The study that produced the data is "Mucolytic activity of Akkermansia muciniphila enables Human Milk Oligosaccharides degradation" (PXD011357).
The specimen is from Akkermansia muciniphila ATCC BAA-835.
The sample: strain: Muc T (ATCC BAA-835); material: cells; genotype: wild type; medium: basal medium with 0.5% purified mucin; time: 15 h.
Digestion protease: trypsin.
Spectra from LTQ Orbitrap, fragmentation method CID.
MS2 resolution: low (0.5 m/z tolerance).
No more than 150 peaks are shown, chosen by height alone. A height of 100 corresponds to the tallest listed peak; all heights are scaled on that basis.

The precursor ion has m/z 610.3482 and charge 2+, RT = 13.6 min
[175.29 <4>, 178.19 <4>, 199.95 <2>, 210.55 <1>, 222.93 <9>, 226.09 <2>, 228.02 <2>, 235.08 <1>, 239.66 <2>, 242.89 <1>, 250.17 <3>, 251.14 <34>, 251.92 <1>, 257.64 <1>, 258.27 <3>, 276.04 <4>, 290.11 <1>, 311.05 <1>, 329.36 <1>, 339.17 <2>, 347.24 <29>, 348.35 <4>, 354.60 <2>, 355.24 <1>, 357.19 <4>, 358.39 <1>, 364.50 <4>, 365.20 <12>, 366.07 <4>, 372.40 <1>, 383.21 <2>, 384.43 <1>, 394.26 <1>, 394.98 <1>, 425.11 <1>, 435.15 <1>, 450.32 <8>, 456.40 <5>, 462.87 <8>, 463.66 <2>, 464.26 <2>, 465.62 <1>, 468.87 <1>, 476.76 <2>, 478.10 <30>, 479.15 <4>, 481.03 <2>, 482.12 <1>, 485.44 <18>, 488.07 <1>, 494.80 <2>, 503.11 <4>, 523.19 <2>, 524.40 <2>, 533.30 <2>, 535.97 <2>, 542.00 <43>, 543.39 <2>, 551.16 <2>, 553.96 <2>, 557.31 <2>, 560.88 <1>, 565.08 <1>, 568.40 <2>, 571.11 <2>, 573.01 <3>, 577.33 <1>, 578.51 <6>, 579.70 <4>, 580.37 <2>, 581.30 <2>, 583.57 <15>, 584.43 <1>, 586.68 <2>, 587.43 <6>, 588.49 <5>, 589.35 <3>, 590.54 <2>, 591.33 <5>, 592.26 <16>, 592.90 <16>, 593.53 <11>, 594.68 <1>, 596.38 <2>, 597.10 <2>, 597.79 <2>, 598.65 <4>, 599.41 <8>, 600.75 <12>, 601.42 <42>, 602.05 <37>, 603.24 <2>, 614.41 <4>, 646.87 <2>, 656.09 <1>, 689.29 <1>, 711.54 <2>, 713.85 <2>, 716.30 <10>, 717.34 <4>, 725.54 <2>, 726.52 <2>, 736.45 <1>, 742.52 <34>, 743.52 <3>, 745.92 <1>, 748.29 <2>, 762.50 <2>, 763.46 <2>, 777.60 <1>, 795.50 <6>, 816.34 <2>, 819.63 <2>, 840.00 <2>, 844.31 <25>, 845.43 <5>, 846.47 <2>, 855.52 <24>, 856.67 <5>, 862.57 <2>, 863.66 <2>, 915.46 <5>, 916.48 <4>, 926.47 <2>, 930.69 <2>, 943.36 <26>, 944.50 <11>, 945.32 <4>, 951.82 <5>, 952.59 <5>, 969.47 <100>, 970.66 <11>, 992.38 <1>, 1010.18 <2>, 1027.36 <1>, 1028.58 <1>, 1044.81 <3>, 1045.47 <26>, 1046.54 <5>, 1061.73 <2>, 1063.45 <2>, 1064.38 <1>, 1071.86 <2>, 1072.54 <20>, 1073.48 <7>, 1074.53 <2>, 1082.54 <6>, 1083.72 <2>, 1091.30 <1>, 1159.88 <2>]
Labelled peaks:
y1: 175.29
y5: 614.41
y6: 742.52
y7: 855.52
y8: 969.47
y8²⁺: 485.44
y9: 1082.54
y9²⁺: 542.00
b2: 251.14
b3: 365.20
b4: 478.10
b8: 930.69
b9: 1045.47
y5-H2O: 596.38
y8-NH3: 952.59
b3-H2O: 347.24
a2: 222.93
a4: 450.32
precursor-H2O²⁺: 601.42
b3 13C: 366.07
b4 13C: 479.15
y6 13C: 743.52
y7 13C: 856.67
y8 13C: 970.66
b9 13C: 1046.54
y9 13C: 1083.72
Top hit: HLNIKPQVDR, probability 0.99
Chemical formula: C53H90N18O15
Calculated mass: 1218.6833 Da
Error: -1.2 ppm
Protein match: Adenosylhomocysteinase (ahcY, B2UR10)